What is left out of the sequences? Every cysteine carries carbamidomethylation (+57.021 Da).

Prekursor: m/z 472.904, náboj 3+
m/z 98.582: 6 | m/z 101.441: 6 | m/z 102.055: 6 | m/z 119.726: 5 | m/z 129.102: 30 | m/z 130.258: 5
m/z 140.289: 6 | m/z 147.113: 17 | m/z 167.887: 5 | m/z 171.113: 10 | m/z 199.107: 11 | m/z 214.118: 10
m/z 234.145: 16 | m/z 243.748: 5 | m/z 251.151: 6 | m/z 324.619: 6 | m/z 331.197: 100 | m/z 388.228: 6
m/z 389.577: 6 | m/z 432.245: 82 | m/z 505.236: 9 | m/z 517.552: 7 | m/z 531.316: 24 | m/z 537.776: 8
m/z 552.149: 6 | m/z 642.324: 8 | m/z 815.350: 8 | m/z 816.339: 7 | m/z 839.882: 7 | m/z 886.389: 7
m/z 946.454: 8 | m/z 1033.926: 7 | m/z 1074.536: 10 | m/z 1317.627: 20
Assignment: VNEKDDNAVTPSK (99%)
Modified residues: none; Calculated monoisotopic mass: 1415.6892 Da; Explained intensity: 77%; Protein: Outer membrane lipoprotein-sorting protein (SAMN05444388_106153, A0A1M5Q2X5); Location: 119-131; Species: Flavobacterium johnsoniae
Identified fragments: 102.055: Imm-E, 129.102: y1-H2O, 147.113: y1, 171.113: AV internal, 199.107: TP internal, 214.118: b2, 234.145: y2, 331.197: y3, 432.245: y4, 531.316: y5, 537.776: y10++, 815.350: b7, 886.389: b8, 946.454: y9, 1074.536: y10, 1317.627: y12

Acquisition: The sample was obtained from Flavobacterium johnsoniae. Sample conditions: strain: CJ1827 (streptomycin-resistant derivative of ATCC 17061); material: cell lysate; medium: Casitone Yeast Extract (CYE); extract: anti-GFP co-immunoprecipitation after DSSO cross-linking. The proteins were cleaved with trypsin. The peptides were measured on Q Exactive Plus. The peak lists were processed by MaxQuant, which moves fragments of known charge to their 1+ m/z.